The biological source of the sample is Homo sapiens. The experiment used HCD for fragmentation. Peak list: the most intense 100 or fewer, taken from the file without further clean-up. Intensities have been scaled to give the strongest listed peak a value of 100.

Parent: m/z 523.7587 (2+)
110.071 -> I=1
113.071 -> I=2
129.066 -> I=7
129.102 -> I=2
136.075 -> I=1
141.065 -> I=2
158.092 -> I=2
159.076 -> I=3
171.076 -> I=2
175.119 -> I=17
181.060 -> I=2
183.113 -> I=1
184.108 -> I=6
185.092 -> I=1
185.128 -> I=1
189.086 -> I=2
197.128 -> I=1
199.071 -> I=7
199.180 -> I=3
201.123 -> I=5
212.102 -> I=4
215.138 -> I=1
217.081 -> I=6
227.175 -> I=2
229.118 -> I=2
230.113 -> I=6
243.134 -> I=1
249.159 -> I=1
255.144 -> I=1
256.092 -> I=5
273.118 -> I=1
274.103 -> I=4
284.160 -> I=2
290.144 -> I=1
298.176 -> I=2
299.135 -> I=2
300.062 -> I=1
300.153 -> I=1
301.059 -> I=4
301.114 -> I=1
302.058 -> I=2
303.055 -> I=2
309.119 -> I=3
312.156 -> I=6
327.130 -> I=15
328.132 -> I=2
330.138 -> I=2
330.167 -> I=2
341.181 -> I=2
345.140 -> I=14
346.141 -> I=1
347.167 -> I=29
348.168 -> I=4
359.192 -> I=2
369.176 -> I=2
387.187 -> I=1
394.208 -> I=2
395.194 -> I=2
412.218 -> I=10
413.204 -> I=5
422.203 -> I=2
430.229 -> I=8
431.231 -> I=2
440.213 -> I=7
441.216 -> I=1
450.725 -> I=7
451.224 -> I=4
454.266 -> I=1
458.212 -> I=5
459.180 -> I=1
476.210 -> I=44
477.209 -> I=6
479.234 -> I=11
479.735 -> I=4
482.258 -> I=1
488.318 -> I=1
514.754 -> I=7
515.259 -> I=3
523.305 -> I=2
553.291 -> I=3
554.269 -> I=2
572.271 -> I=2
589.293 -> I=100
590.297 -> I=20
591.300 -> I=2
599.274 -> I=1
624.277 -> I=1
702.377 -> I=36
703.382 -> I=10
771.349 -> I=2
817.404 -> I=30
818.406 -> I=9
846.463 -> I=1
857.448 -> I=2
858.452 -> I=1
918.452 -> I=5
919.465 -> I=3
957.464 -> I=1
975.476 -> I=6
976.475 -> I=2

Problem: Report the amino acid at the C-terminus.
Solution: Arginine [R].

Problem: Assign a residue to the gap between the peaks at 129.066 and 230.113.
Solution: Peak-to-peak difference 101.047; matches threonine (T), residue mass 101.048.

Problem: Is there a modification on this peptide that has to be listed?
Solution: None to report.

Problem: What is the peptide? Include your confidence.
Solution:
1. AGTDILEGDR [very high, 99%]

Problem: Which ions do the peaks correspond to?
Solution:
129.066 b2
141.065 internal-GT-18
158.092 y1-17
159.076 internal-GT
175.119 y1
189.086 internal-TD-28
199.071 internal-TD-18
199.180 internal-IL-28
201.123 internal-DI-28
212.102 b3-18
215.138 internal-LE-28
217.081 internal-TD
227.175 internal-IL
229.118 internal-DI
230.113 b3
243.134 internal-LE
256.092 internal-GTD-18
273.118 y2-17
274.103 internal-GTD
290.144 y2
300.153 internal-LEG
312.156 internal-TDI-18
327.130 b4-18
328.132 b4-18 M+1
330.138 y3-17
330.167 internal-TDI
345.140 b4
346.141 b4 M+1
347.167 y3
348.168 y3 M+1
387.187 internal-GTDI
440.213 b5-18
441.216 b5-18 M+1
450.725 y8-18^2
451.224 y8-18^2 M+1
459.180 y4-17
476.210 y4
477.209 y4 M+1
479.234 y9-18^2
479.735 y9-18^2 M+1
514.754 p-18^2
515.259 p-18^2 M+1
572.271 y5-17
589.293 y5
590.297 y5 M+1
591.300 y5 M+2
702.377 y6
703.382 y6 M+1
817.404 y7
818.406 y7 M+1
918.452 y8
957.464 y9-18
975.476 y9
976.475 y9 M+1